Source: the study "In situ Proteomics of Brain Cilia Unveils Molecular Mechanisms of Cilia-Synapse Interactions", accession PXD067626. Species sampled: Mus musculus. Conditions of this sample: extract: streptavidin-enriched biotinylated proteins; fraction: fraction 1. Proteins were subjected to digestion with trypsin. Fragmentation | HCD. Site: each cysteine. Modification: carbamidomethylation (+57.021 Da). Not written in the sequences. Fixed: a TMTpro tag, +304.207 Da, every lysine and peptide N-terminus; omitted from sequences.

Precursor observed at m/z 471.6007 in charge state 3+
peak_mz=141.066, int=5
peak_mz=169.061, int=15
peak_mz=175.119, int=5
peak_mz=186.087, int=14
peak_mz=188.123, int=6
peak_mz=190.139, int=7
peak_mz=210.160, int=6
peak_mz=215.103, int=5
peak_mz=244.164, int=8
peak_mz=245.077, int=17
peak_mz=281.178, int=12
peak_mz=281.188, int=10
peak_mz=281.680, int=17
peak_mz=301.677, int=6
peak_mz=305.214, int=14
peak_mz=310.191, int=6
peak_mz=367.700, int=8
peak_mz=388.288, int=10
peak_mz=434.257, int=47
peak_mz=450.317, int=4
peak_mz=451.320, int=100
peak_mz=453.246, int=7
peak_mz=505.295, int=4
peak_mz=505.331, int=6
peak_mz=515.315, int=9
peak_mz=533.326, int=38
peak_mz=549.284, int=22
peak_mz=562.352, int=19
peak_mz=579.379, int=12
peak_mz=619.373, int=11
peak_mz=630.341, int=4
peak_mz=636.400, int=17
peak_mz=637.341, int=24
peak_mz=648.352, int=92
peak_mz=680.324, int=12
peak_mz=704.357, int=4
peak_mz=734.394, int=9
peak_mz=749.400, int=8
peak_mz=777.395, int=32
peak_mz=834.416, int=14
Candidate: EVDEGQK, firm, 99%
Modifications: only the fixed ones
Chemical formula: C48[13C]14H103N11[15N]4O21
Theoretical neutral mass: 1411.7804 Da
Bonds covered: 6 of 6
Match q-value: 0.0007
Protein: 480-kDa ankyrinG (Ank3, W6PPR4)
Taxon: Mus musculus
Neutral mass: 1411.780 Da
Peak annotations:
peak_mz=141.066, int=5, ann=unassigned
peak_mz=169.061, int=15, ann=unassigned
peak_mz=175.119, int=5, ann=unassigned
peak_mz=186.087, int=14, ann=int(GQ)
peak_mz=188.123, int=6, ann=unassigned
peak_mz=190.139, int=7, ann=unassigned
peak_mz=210.160, int=6, ann=unassigned
peak_mz=215.103, int=5, ann=int(VD)
peak_mz=244.164, int=8, ann=unassigned
peak_mz=245.077, int=17, ann=int(DE)
peak_mz=281.178, int=12, ann=unassigned
peak_mz=281.188, int=10, ann=unassigned
peak_mz=281.680, int=17, ann=y2-NH3 2+
peak_mz=301.677, int=6, ann=unassigned
peak_mz=305.214, int=14, ann=whole tag
peak_mz=310.191, int=6, ann=y3-NH3 2+
peak_mz=367.700, int=8, ann=unassigned
peak_mz=388.288, int=10, ann=unassigned
peak_mz=434.257, int=47, ann=b1
peak_mz=450.317, int=4, ann=unassigned
peak_mz=451.320, int=100, ann=y1
peak_mz=453.246, int=7, ann=unassigned
peak_mz=505.295, int=4, ann=unassigned
peak_mz=505.331, int=6, ann=a2
peak_mz=515.315, int=9, ann=b2-H2O
peak_mz=533.326, int=38, ann=b2
peak_mz=549.284, int=22, ann=unassigned
peak_mz=562.352, int=19, ann=y2-NH3
peak_mz=579.379, int=12, ann=y2
peak_mz=619.373, int=11, ann=y3-NH3
peak_mz=630.341, int=4, ann=b3-H2O
peak_mz=636.400, int=17, ann=y3
peak_mz=637.341, int=24, ann=unassigned
peak_mz=648.352, int=92, ann=b3
peak_mz=680.324, int=12, ann=unassigned
peak_mz=704.357, int=4, ann=unassigned
peak_mz=734.394, int=9, ann=unassigned
peak_mz=749.400, int=8, ann=a4
peak_mz=777.395, int=32, ann=b4
peak_mz=834.416, int=14, ann=b5